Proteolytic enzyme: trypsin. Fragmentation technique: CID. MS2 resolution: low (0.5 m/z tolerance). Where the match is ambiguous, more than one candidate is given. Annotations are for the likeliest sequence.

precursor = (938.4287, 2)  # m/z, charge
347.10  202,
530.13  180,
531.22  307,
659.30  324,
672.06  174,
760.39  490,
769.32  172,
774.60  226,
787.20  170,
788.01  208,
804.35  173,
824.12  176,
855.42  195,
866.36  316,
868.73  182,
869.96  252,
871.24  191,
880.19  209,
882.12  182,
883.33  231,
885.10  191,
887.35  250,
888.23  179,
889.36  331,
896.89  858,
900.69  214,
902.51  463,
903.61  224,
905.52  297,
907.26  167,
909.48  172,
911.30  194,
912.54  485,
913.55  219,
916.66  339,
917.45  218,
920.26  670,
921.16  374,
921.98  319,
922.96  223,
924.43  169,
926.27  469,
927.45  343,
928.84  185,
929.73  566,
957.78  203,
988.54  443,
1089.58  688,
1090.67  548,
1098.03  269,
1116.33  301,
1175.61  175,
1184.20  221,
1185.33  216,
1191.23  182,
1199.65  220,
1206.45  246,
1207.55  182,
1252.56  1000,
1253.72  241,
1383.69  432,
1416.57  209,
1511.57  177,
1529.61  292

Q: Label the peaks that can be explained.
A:
mz,ion
347.10,y3
531.22,y5
659.30,y6
760.39,y7
988.54,y9
1089.58,y10
1252.56,y11
1383.69,y12
787.20,b6
888.23,b7
1116.33,b9
1416.57,b12
1529.61,b13
855.42,y8-H2O
769.32,b6-H2O
1511.57,b13-H2O
929.73,precursor-H2O^2
1090.67,y10 13C
1253.72,y11 13C

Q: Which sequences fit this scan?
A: TMEMMYTDITQALEAK (99%)

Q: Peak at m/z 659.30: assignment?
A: m/z 659.30 represents y6, namely the last 6 residues (QALEAK), charge 1+.

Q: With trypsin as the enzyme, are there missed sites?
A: No missed sites.

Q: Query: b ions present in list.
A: b6, b7, b9, b12 and b13.